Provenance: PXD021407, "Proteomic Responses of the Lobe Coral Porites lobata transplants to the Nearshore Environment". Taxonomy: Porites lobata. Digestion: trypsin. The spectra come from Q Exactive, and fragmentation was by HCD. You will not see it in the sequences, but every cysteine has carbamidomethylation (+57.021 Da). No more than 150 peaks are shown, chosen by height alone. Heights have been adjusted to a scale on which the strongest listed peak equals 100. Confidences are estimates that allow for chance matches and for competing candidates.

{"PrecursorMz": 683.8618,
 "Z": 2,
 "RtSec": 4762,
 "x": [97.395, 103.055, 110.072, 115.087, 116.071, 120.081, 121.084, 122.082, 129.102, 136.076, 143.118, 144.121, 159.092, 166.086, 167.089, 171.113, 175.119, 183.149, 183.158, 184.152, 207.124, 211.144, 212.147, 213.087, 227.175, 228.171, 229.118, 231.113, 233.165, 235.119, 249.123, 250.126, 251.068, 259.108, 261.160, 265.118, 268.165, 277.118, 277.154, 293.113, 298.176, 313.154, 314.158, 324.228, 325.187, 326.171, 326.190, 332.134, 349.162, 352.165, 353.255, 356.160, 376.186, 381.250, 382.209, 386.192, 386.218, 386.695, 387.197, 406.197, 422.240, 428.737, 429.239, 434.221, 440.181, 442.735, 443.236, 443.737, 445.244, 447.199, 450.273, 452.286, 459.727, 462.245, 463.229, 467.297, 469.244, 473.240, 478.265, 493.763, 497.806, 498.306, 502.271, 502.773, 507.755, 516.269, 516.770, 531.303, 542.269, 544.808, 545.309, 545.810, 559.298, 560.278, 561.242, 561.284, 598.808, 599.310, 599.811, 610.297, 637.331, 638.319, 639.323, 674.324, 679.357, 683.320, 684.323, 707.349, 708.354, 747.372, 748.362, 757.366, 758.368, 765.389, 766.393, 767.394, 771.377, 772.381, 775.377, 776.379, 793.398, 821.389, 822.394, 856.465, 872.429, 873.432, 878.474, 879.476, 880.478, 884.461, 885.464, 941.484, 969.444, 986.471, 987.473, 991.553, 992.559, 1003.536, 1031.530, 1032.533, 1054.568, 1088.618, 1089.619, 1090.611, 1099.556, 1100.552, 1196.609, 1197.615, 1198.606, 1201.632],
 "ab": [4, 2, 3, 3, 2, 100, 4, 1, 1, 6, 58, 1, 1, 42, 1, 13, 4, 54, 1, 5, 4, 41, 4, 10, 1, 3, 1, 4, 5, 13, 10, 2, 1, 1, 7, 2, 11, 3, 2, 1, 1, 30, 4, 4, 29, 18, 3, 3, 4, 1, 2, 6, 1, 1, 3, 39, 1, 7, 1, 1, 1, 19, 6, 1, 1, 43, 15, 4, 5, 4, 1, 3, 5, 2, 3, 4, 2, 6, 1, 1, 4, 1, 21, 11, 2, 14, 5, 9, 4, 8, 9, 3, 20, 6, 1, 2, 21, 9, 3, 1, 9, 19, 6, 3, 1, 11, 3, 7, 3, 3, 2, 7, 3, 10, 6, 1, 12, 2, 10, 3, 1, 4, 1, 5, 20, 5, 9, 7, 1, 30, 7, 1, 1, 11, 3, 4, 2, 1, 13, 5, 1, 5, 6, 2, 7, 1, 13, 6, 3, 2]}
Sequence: GLPLNPHPDIFF (99%)
Mods: none
Formula: C67H95N15O16
Calculated monoisotopic mass: 1365.7081 Da
Share of listed intensity explained: 46%
Bonds covered: 9 of 11
Annotated peaks:
120.081,Imm-F
143.118,a2
166.086,y1
313.154,y2
325.187,internal PLN
598.808,y10 2+
559.298,internal PLNPH
872.429,y7
638.319,y5
326.171,internal PDI
1196.609,y10
171.113,b2
986.471,y8
268.165,b3
775.377,y6
599.310,y10 2+ isotope
707.349,internal PHPDIF
1099.556,y9
757.366,y6-H2O
560.278,internal PHPDI
639.323,y5 isotope
473.240,internal PDIF
1197.615,y10 isotope
873.432,y7 isotope
314.158,y2 isotope
349.162,internal NPH
121.084,Imm-F isotope
447.199,internal PHPD
324.228,internal LPL
599.811,y10 2+ 2nd isotope
987.473,y8 isotope
776.379,y6 isotope
463.229,internal HPDI
326.190,internal PLN isotope
110.072,Imm-H
758.368,y6-H2O isotope
708.354,internal PHPDIF isotope
462.245,internal LNPH
353.255,a4
1201.632,b11
561.284,internal PHPDI isotope
1100.552,y9 isotope
941.484,b9
422.240,internal PLNP
167.089,y1 isotope
1054.568,b10
144.121,a2 isotope
969.444,y8-NH3
478.265,b5-NH3
381.250,b4
376.186,internal DIF